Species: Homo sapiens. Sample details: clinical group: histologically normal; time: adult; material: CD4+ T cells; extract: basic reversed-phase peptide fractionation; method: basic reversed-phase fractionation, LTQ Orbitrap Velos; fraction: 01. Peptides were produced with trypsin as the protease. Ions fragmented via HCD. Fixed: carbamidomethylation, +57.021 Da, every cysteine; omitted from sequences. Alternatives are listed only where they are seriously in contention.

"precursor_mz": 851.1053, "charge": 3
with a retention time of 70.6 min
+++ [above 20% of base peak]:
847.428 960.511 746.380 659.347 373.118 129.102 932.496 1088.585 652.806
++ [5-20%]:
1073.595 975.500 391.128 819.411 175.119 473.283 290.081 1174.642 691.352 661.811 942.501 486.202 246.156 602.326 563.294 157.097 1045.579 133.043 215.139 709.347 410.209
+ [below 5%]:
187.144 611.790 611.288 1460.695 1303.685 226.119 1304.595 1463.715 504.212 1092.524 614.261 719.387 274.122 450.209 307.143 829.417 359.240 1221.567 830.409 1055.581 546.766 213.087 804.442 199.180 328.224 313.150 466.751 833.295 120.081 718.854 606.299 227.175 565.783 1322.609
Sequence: [+43.0058]-IPQSHIQQICETILTSGENLAR - 0.99
Calculated mass: 2550.2860 Da | Error: +3.1 ppm | Intensity explained: 66% | Protein: Glutathione S-transferase LANCL1 (LANCL1, O43813) | Position in protein: 174-195 | Organism: Homo sapiens | Measured neutral mass: 2550.294 Da
Explained peaks: y1 175.119, y2 246.156, y3 359.240, y4 473.283, y5 602.326, y6 659.347, y7 746.380, y9 960.511, y10 1073.595, y11 1174.642, y12 1303.685, y13 1463.715, b1 157.097, b5 606.299, b6 719.387, b8 975.500, b9 1088.585, y9-H2O 942.501, y10-H2O 1055.581, b7-NH3 830.409, b12-H2O 1460.695, a1 129.102, int. TI-CO 187.144, int. IL-CO 199.180, int. TI 215.139, int. PQ 226.119, int. IL 227.175, int. IC 274.122, int. CE 290.081, int. PQS 313.150, int. TIL 328.224, int. CET-H2O 373.118, int. CET 391.128, int. PQSH 450.209, int. ICET 504.212, int. PQSHI 563.294, int. PQSHIQ 691.352, C(cam) immonium 133.043